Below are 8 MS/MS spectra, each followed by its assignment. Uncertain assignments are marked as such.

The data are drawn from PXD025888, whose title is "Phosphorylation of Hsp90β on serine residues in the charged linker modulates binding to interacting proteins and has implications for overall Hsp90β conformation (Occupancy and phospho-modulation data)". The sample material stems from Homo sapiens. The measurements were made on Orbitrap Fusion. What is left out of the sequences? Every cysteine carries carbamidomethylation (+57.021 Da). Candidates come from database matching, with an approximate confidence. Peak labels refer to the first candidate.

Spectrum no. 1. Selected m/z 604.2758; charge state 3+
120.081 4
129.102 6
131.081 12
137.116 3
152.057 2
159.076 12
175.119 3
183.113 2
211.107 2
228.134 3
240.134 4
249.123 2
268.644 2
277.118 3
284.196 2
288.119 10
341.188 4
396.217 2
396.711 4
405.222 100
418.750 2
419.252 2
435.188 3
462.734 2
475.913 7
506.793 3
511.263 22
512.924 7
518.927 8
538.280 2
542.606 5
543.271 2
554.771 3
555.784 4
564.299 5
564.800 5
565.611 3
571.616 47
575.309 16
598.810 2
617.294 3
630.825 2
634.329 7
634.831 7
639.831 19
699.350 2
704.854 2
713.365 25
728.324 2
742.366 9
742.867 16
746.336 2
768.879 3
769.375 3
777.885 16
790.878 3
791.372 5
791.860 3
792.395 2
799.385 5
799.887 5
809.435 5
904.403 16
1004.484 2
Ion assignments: 175.119: y1 +R, 159.076: b2 +SA, 288.119: b3 +E, 435.188: b4 +F, 904.403: b8, 809.435: y7-H3PO4, 405.222: y7-H3PO4^2+, 462.734: y8-H3PO4^2+, 511.263: y9-H3PO4^2+, 575.309: y10-H3PO4^2+, 639.831: y11-H3PO4^2+, 713.365: y12-H3PO4^2+, 777.885: y13-H3PO4^2+, 131.081: a2, 571.616: parent-H3PO4^3+, 249.123: EF-CO internal, 277.118: EF internal, 120.081: imm. F
Leading candidate: SAEFEKPDPTRNPS[Phospho]R
How sure: medium
Alternative assignments: SAEFEKPDPT[Phospho]RNPSR - very low
These differ only in where the modification sits.

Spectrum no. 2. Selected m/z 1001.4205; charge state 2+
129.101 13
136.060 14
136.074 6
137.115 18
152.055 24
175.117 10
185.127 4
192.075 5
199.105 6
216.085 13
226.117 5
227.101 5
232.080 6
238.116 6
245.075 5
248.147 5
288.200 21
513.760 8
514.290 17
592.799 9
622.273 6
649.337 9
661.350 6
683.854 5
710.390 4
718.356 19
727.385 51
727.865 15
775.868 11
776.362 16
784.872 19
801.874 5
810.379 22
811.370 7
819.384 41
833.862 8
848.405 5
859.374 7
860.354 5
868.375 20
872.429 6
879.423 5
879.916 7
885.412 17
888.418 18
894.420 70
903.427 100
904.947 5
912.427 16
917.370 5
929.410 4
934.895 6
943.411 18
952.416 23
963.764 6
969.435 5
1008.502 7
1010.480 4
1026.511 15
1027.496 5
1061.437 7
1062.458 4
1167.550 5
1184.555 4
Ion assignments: no ion series assigned
Leading candidate: unassigned

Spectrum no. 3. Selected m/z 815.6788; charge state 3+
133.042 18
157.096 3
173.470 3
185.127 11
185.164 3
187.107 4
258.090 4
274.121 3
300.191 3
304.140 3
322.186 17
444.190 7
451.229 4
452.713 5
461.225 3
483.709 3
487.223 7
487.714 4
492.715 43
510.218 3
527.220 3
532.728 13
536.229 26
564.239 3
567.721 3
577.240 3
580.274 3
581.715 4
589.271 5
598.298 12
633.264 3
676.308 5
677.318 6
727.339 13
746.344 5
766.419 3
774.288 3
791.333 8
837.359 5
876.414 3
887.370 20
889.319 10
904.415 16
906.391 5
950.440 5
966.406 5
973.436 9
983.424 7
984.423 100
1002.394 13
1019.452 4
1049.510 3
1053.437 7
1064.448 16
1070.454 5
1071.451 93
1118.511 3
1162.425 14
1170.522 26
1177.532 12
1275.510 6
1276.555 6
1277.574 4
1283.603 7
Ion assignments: 185.127: y1 +R[Label:13C(6)15N(4)], 322.186: y2 +H, 451.229: y3 +E, 598.298: y4 +F, 727.339: y5 +E, 887.370: y6 +C, 444.190: y6^2+, 984.423: y7 +P, 492.715: y7^2+, 1071.451: y8 +S, 536.229: y8^2+, 1170.522: y9 +V, 1283.603: y10 +L, 774.288: b7, 1002.394: b9 +DL, 1162.425: b10 +C, 581.715: b10^2+, 1275.510: b11 +L, 966.406: y7-H2O, 483.709: y7-H2O^2+, 1053.437: y8-H2O, 577.240: b6-H3PO4, 676.308: b7-H3PO4, 791.333: b8-H3PO4, 904.415: b9-H3PO4, 452.713: b9-H3PO4^2+, 1064.448: b10-H3PO4, 532.728: b10-H3PO4^2+, 1177.532: b11-H3PO4, 589.271: b11-H3PO4^2+, 187.107: VS internal, 258.090: PC internal, 274.121: LC internal, 300.191: LVS internal, 564.239: PHDVD internal, 677.318: PHDVDL internal, 133.042: imm. C(cam)
Leading candidate: SAS[Phospho]PHDVDLCLVSPCEFEHR[Label:13C(6)15N(4)]
How sure: fairly high
Alternative assignments: S[Phospho]ASPHDVDLCLVSPCEFEHR[Label:13C(6)15N(4)] - very low
These differ only in where the modification sits.
Modifications: phosphorylation on S3 and a heavy SILAC label on R20

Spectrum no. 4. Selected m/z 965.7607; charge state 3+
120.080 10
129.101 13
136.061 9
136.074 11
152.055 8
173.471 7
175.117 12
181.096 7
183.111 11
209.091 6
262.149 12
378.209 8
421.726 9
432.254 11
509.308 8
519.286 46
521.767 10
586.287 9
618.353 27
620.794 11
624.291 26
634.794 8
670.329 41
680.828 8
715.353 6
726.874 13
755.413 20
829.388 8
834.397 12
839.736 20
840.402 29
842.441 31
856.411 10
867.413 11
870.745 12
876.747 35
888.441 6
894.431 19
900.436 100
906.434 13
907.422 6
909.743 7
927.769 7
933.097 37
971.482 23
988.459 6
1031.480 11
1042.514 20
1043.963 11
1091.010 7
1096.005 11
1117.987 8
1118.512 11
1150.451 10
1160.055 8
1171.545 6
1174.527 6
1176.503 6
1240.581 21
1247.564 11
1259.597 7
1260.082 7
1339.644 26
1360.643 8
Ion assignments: 175.117: y1 +R, 262.149: y2 +S, 432.254: y4 +GI, 519.286: y5 +S, 618.353: y6 +V, 755.413: y7 +H, 378.209: y7^2+, 842.441: y8 +S, 421.726: y8^2+, 971.482: y9 +E, 1042.514: y10 +A, 521.767: y10^2+, 1171.545: y11 +E, 586.287: y11^2+, 1240.581: y12-H3PO4, 620.794: y12-H3PO4^2+, 1339.644: y13-H3PO4, 670.329: y13-H3PO4^2+, 726.874: y14-H3PO4^2+, 906.434: y17-H3PO4^2+, 1031.480: y19-H3PO4^2+, 1096.005: y20-H3PO4^2+, 1160.055: y21-H3PO4^2+, 183.111: b2-H3PO4, 509.308: b5-H3PO4, 888.441: b8-H3PO4, 1118.512: b10-H3PO4, 1247.564: b11-H3PO4, 624.291: b11-H3PO4^2+, 1360.643: b12-H3PO4, 680.828: b12-H3PO4^2+, 933.097: parent-H3PO4^3+, 136.074: imm. Y
Leading candidate: VT[Phospho]PTKESYTEEIVS[Phospho]EAESHVSGISR
How sure: fairly high
Alternative assignments: VTPT[Phospho]KESYTEEIVS[Phospho]EAESHVSGISR - very low
These differ only in where the modification sits.
Modifications: phosphorylation on T2 and phosphorylation on S14

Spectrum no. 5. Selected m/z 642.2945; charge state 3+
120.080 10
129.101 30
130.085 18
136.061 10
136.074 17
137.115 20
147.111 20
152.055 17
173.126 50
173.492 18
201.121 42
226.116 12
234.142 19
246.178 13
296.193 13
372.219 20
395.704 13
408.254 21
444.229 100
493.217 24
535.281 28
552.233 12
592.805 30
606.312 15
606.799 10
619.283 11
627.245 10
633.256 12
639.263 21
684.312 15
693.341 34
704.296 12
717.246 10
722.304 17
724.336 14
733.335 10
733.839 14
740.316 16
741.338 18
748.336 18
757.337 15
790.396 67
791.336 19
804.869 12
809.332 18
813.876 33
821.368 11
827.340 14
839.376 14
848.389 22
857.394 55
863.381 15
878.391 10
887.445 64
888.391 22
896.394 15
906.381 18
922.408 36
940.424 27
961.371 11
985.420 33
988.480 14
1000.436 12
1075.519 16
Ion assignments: 147.111: y1 +K, 246.178: y2 +V, 633.256: y5 +YGS[Phospho], 704.296: y6 +A, 791.336: y7 +S, 985.420: y9 +PP, 493.217: y9^2+, 906.381: y17^2+, 201.121: b2 +LS, 839.376: b8, 940.424: b9 +T, 129.101: y1-H2O, 130.085: y1-NH3, 372.219: y4-H3PO4, 535.281: y5-H3PO4, 606.312: y6-H3PO4, 693.341: y7-H3PO4, 790.396: y8-H3PO4, 395.704: y8-H3PO4^2+, 887.445: y9-H3PO4, 444.229: y9-H3PO4^2+, 1075.519: y11-H3PO4, 606.799: y12-H3PO4^2+, 757.337: y15-H3PO4^2+, 813.876: y16-H3PO4^2+, 857.394: y17-H3PO4^2+, 296.193: b3-H2O, 821.368: b8-H2O, 922.408: b9-H2O, 173.126: a2, 136.074: imm. Y
Leading candidate: LSLEGDHSTPPSAYGS[Phospho]VK
How sure: high
Modifications: phosphorylation on S16

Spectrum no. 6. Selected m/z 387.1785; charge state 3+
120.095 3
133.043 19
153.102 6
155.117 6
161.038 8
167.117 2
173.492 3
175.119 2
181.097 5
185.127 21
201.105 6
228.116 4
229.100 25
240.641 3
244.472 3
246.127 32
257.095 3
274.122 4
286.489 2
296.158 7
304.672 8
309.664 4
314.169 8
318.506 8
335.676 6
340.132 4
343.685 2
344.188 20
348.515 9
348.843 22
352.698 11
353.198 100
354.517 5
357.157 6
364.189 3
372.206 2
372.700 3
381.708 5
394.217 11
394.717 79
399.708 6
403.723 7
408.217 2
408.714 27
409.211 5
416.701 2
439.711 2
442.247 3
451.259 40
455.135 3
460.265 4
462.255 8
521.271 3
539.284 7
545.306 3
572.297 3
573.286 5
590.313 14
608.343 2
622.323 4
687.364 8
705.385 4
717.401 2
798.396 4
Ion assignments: 185.127: y1 +R[Label:13C(6)15N(4)], 314.169: y2 +E, 240.641: y3^2+ +R[Label:13C(6)15N(4)], 608.343: y4 +Q, 304.672: y4^2+, 705.385: y5 +P, 353.198: y5^2+, 274.122: b2 +CL, 455.135: b3 +T[Phospho], 167.117: y1-H2O, 296.158: y2-H2O, 394.717: y6-H3PO4^2+, 451.259: y7-H3PO4^2+, 357.157: b3-H3PO4, 133.043: a1, 246.127: a2, 354.517: parent-H3PO4^3+, 521.271: PQR[Label:13C(6)15N(4)]E internal
Leading candidate: CLT[Phospho]PQR[Label:13C(6)15N(4)]ER[Label:13C(6)15N(4)]
How sure: high
Modifications: phosphorylation on T3, a heavy SILAC label on R6 and a heavy SILAC label on R8

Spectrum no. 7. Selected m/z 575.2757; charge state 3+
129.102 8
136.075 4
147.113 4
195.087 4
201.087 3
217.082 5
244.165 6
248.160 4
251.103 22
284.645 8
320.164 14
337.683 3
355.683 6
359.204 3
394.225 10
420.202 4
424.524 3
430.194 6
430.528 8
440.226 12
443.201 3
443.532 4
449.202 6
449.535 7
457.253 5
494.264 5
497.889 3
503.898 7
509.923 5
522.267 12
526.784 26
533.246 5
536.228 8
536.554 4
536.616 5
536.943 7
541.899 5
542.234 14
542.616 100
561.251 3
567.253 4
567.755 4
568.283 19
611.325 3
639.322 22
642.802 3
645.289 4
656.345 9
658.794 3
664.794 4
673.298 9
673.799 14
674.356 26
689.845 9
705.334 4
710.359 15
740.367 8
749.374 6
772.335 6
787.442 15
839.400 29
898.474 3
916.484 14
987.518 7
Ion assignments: 147.113: y1 +K, 248.160: y2 +T, 772.335: y7, 642.802: y12^2+, 440.226: b4, 568.283: b5 +Q, 284.645: b5^2+, 639.322: b6 +A, 320.164: b6^2+, 710.359: b7 +A, 355.683: b7^2+, 839.400: b8 +E, 420.202: b8^2+, 129.102: y1-H2O, 674.356: y7-H3PO4, 337.683: y7-H3PO4^2+, 787.442: y8-H3PO4, 394.225: y8-H3PO4^2+, 916.484: y9-H3PO4, 987.518: y10-H3PO4, 494.264: y10-H3PO4^2+, 689.845: b14-H3PO4^2+, 740.367: b15-H3PO4^2+, 611.325: a6, 542.616: parent-H3PO4^3+, 201.087: AE internal
Leading candidate: RAPDQAAEIGS[Phospho]RGSTK
How sure: low
Alternative assignments: RAPDQAAEIGSRGS[Phospho]TK - low
These differ only in where the modification sits.

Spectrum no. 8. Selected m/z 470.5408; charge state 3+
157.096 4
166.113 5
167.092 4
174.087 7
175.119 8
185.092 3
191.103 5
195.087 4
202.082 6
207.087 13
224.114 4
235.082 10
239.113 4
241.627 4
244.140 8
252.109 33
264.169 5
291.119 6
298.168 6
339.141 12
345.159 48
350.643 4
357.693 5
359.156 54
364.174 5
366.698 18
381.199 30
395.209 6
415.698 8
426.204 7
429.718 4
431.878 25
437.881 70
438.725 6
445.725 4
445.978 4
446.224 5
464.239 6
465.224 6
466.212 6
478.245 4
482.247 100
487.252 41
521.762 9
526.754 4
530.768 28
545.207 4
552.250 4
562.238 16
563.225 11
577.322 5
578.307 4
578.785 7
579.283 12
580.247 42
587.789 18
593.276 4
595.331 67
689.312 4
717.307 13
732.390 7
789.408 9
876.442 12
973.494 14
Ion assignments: 175.119: y1 +R, 252.109: b2 +HN, 339.141: b3 +S, 580.247: b6 +PSG, 717.307: b7 +H, 359.156: b7^2+, 415.698: b8^2+ +L, 244.140: y2-H3PO4, 381.199: y3-H3PO4, 191.103: y3-H3PO4^2+, 482.247: y4-H3PO4, 241.627: y4-H3PO4^2+, 595.331: y5-H3PO4, 298.168: y5-H3PO4^2+, 732.390: y6-H3PO4, 366.698: y6-H3PO4^2+, 789.408: y7-H3PO4, 395.209: y7-H3PO4^2+, 876.442: y8-H3PO4, 438.725: y8-H3PO4^2+, 973.494: y9-H3PO4, 487.252: y9-H3PO4^2+, 530.768: y10-H3PO4^2+, 587.789: y11-H3PO4^2+, 235.082: b2-NH3, 562.238: b6-H2O, 563.225: b6-NH3, 350.643: b7-NH3^2+, 224.114: a2, 552.250: a6, 689.312: a7, 437.881: parent-H3PO4^3+, 157.096: SP-CO internal, 167.092: GH-CO internal, 174.087: NS-CO internal, 185.092: SP internal, 195.087: GH internal, 202.082: NS internal, 239.113: TH internal
Leading candidate: HNSPSGHLTHS[Phospho]R
How sure: high
Modifications: phosphorylation on S11